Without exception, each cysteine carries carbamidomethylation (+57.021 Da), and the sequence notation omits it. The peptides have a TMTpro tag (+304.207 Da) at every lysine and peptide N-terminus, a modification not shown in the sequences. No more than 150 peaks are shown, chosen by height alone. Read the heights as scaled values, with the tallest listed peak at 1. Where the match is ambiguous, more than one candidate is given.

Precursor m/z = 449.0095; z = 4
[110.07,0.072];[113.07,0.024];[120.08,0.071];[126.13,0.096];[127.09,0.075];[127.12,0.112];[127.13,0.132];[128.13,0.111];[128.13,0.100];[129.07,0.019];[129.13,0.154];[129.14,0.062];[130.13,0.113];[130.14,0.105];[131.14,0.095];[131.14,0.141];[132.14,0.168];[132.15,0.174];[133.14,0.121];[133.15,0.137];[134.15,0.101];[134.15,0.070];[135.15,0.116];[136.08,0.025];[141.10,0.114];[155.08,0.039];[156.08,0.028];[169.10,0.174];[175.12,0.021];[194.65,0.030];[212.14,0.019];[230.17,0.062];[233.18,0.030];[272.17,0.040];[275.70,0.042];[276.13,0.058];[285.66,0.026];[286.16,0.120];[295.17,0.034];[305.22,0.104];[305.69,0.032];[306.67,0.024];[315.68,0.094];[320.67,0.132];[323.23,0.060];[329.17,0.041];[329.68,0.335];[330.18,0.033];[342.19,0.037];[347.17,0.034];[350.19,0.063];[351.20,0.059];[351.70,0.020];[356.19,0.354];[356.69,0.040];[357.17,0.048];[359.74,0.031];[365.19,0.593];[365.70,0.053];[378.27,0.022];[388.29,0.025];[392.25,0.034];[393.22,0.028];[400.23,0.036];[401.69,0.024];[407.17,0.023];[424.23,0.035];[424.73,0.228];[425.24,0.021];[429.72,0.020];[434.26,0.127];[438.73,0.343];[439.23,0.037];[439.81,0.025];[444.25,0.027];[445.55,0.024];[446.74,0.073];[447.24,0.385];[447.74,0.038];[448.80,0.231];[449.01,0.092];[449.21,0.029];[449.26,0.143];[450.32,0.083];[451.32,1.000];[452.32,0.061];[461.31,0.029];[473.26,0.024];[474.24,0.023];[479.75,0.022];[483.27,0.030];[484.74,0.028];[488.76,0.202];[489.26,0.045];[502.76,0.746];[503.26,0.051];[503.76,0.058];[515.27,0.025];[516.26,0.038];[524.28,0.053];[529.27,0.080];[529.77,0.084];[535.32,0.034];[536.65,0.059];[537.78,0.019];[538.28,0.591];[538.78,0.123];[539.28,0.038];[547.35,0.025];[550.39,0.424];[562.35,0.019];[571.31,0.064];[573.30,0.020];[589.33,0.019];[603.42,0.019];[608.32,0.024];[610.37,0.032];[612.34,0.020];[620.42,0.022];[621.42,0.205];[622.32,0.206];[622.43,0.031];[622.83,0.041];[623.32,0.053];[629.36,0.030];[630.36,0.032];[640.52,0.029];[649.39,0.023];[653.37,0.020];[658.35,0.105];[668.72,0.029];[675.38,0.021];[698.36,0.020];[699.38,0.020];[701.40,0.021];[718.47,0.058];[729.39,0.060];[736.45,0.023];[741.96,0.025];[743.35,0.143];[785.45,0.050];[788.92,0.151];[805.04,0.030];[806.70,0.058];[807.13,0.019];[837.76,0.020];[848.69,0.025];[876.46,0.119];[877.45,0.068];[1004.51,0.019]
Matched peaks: 110.07 imm H, 120.08 imm F, 126.13 reporter, 127.12 reporter, 127.13 reporter, 128.13 reporter, 128.13 reporter, 129.13 reporter, 129.14 reporter, 130.13 reporter, 130.14 reporter, 131.14 reporter, 131.14 reporter, 132.14 reporter, 132.15 reporter, 133.14 reporter, 133.15 reporter, 134.15 reporter, 134.15 reporter, 135.15 reporter, 141.10 internal AP-CO, 169.10 internal AP, 275.70 y2^2, 276.13 internal FQ, 286.16 b2^2, 305.22 cleaved tag, 320.67 b3-H2O^2, 329.68 b3^2, 330.18 b3^2+i, 347.17 internal AFQ, 356.19 b4-H2O^2, 356.69 b4-H2O^2+i, 359.74 y4^2, 365.19 b4^2, 365.70 b4^2+i, 429.72 b5-H2O^2, 434.26 b1, 438.73 b5^2, 439.23 b5^2+i, 449.01 precursor^4, 449.26 precursor^4+i, 451.32 y1, 452.32 y1+i, 502.76 b6^2, 503.26 b6^2+i, 503.76 b6^2+2i, 529.27 b7-H2O^2, 529.77 b7-NH3^2, 538.28 b7^2, 538.78 b7^2+i, 539.28 b7^2+2i, 550.39 y2, 571.31 b2, 603.42 y3-H2O, 621.42 y3, 622.32 b9^2, 622.43 y3+i, 622.83 b9^2+i, 623.32 b9^2+2i, 630.36 a3, 658.35 b3, 718.47 y4, 729.39 b4, 876.46 b5, 1004.51 b6
Likeliest peptide: EHSAFQAPAVK
Certainty: 99%
Close rivals: none
Mods: only the fixed ones
Elemental formula: C69[13C]14H131N17[15N]4O22
Calculated mass: 1792.0129 Da
Precursor error: -2.2 ppm
Explained intensity: 70%
Bonds covered: 10 of 10
Protein match: Translocating chain-associated membrane protein 1 (TRAM1, Q15629)
Taxon: Homo sapiens
Precursor neutral mass: 1792.009 Da

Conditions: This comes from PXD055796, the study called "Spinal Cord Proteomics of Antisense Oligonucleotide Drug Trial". Source organism: Homo sapiens. Recorded for this sample: run type: fraction series; material: spinal cord tissue; extract: high-pH reversed-phase peptide fraction; fraction: 87. Protein digestion was performed with trypsin. Recorded with HCD fragmentation (instrument: Orbitrap Astral).